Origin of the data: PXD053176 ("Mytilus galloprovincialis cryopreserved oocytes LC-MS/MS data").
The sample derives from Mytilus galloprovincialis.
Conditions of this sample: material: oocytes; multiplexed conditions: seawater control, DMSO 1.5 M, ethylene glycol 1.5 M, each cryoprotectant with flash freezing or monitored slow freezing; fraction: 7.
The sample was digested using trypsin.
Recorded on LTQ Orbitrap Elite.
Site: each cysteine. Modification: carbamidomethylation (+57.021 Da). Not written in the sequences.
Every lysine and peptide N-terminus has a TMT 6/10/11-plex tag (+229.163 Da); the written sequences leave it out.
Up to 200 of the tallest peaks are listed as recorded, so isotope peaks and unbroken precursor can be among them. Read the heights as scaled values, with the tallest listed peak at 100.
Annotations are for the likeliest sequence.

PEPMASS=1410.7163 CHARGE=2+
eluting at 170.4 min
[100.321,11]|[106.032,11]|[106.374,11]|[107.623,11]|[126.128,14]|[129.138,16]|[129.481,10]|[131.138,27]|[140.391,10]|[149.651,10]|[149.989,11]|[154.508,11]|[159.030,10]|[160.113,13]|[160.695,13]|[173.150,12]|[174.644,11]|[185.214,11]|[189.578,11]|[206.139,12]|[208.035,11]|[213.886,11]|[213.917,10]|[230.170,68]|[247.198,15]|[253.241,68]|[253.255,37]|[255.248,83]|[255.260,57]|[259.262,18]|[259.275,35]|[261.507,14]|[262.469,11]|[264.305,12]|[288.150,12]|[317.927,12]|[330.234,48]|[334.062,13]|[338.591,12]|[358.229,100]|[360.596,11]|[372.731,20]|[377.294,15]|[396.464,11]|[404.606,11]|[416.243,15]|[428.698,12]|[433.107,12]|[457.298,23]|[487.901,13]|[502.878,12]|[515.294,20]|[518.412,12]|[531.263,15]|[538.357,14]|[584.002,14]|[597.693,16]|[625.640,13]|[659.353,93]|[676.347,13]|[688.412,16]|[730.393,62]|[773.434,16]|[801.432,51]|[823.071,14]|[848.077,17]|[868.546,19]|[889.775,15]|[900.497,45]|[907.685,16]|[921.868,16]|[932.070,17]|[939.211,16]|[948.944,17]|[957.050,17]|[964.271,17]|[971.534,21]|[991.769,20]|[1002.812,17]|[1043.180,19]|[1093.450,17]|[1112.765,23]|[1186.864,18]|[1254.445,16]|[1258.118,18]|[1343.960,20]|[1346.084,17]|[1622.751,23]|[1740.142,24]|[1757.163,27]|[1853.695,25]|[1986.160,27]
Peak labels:
y5 515.294
y15 1622.751
b1 358.229
b2 457.298
b4 659.353
b5 730.393
b6 801.432
b7 900.497
b8 971.534
a1 330.234
a6 773.434
intact tag 230.170
reporter ion 126.128
reporter ion 129.138
reporter ion 131.138
Top candidate: QVSDAAVAVQGSGWSWLGYNPVSGR [90%]
Formula: C123[13C]4H191N34[15N]O38
Bonds covered: 9 of 24
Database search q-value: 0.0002
Neutral mass: 2819.418 Da
Order not shown by the fragments: S3-D4, V9-Q10, G11-N20, P21-R25